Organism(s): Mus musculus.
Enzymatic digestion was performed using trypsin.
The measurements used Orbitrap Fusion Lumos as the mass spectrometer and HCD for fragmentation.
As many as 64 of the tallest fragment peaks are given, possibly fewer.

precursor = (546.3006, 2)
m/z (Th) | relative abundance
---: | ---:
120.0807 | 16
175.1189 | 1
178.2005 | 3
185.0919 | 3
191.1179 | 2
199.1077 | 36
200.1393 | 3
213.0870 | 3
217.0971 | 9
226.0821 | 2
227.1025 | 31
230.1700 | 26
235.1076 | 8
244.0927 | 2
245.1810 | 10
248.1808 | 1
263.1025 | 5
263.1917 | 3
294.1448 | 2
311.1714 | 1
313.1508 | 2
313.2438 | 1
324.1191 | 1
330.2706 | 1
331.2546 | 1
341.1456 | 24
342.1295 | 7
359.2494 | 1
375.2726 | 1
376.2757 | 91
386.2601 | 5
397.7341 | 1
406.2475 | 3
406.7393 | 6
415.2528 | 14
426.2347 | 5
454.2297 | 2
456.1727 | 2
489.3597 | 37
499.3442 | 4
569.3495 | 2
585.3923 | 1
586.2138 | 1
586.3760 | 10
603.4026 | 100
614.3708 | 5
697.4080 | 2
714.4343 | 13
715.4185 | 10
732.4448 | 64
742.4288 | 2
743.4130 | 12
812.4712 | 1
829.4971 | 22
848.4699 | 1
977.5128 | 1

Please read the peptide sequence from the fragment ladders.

Since the precursor at m/z 546.3006 has charge 2+, its neutral mass is 1090.587 Da.

Take water plus a proton (19.018) as the start and read the y series from the C-terminus:
y1 376.2757: +357.2579 = K(+229.16)
y2 489.3597: +113.0840 = L/I
y3 603.4026: +114.0429 = N
y4 732.4448: +129.0422 = E
y5 829.4971: +97.0523 = P
Last y -> MH+ (whole peptide): 262.10 = perhaps D + F, or M + M (order unknown)

So far the sequence reads [gap 262.10]PENLK[TMT6plex], with masses in place of the unread parts. Leu and Ile weigh the same, so both are written L.

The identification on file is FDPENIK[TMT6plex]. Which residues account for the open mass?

Gap 262.10 -> FD (262.095)
The peptide's calculated mass is 1090.586 Da.

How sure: confident, 99%
What each peak is: immonium F at 120.0807, int DP-CO at 185.0919, int PE-CO at 199.1077, int DP at 213.0870, int EN-H2O at 226.0821, int PE at 227.1025, cleaved tag at 230.1700, a2 at 235.1076, int EN at 244.0927, b2 at 263.1025, int DPE-H2O at 324.1191, int PEN at 341.1456, int DPE at 342.1295, y1-NH3 at 359.2494, y1 at 376.2757, y5-H2O 2+ at 406.2475, y5-NH3 2+ at 406.7393, y5 2+ at 415.2528, int PENI at 454.2297, int DPEN at 456.1727, y2 at 489.3597, y3-H2O at 585.3923, b5-NH3 at 586.2138, y3-NH3 at 586.3760, y3 at 603.4026, y4-H2O at 714.4343, y4-NH3 at 715.4185, y4 at 732.4448, y5-NH3 at 812.4712, y5 at 829.4971